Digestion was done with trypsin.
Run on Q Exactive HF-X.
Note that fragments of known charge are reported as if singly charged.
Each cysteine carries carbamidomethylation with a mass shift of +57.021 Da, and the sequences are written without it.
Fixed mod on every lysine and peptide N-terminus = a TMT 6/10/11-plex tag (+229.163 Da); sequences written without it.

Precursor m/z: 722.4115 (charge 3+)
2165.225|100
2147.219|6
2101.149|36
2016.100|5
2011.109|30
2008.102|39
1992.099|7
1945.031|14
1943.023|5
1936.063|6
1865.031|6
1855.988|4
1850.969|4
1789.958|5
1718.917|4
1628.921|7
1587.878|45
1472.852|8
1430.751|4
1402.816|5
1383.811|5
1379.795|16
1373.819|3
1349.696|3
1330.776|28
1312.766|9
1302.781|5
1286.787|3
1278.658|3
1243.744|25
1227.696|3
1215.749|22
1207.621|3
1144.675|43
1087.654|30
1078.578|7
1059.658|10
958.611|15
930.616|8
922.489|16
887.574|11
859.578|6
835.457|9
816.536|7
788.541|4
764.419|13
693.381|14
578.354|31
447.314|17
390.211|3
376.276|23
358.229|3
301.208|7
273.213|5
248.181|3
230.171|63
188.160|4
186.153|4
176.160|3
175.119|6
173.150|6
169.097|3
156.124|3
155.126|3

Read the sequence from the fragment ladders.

A neutral mass of 2164.213 Da follows from the precursor at m/z 722.4115 with charge 3+.

y ions, from the C-terminus, starting at water plus a proton (19.018):
y1 376.276: +357.258 = K(+229.16)
y2 447.314: +71.038 = A
y3 578.354: +131.040 = M
y4 693.381: +115.027 = D
y5 764.419: +71.038 = A
y6 835.457: +71.038 = A
y7 922.489: +87.032 = S
y? 1078.578: +156.089 = a gap that fits R, or G + V (order open)
y? 1207.621: +129.043 = E
y? 1278.658: +71.037 = A
y? 1349.696: +71.038 = A
y? 1865.031: +515.335 = a gap of unknown composition
The last y ion falls 300.19 short of MH+, which corresponds to A with the terminal +229.16

b-ion ladder, read starting at the N-terminus, from a single proton (1.007):
b1 301.208: +300.201 = A with the terminal +229.16
b2 358.229: +57.021 = G
b4 816.536: +458.307 = a gap that fits K(+229.16) + T (order open)
b5 887.574: +71.038 = A
b6 958.611: +71.037 = A
b7 1087.654: +129.043 = E
b8 1144.675: +57.021 = G
b9 1243.744: +99.069 = V
b10 1330.776: +87.032 = S
b12 1472.852: +142.076 = maybe A + A
b13 1587.878: +115.026 = D
b14 1718.917: +131.039 = M
b15 1789.958: +71.041 = A
Delta mass, final b ion to full peptide (MH+ minus water): 357.25 = K(+229.16)

What the steps support is AG<458.307>AAEGVSAADMAK; they leave the rest open.

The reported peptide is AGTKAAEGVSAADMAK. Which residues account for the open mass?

- TK(+229.16): calculated 458.306, observed 458.307
The whole peptide comes to 2164.213 Da, against 2164.213 measured.

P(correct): 99%
Peak annotations:
  230.171 cleaved tag
  273.213 a1
  301.208 b1
  358.229 b2
  376.276 y1
  447.314 y2
  578.354 y3
  693.381 y4
  764.419 y5
  788.541 a4
  816.536 b4
  835.457 y6
  859.578 a5
  887.574 b5
  922.489 y7
  930.616 a6
  958.611 b6
  1059.658 a7
  1078.578 y9
  1087.654 b7
  1144.675 b8
  1207.621 y10
  1215.749 a9
  1243.744 b9
  1278.658 y11
  1302.781 a10
  1312.766 b10-18
  1330.776 b10
  1349.696 y12
  1383.811 b11-18
  1472.852 b12
  1587.878 b13
  1718.917 b14
  1789.958 b15
  1865.031 y15
  2165.225 precursor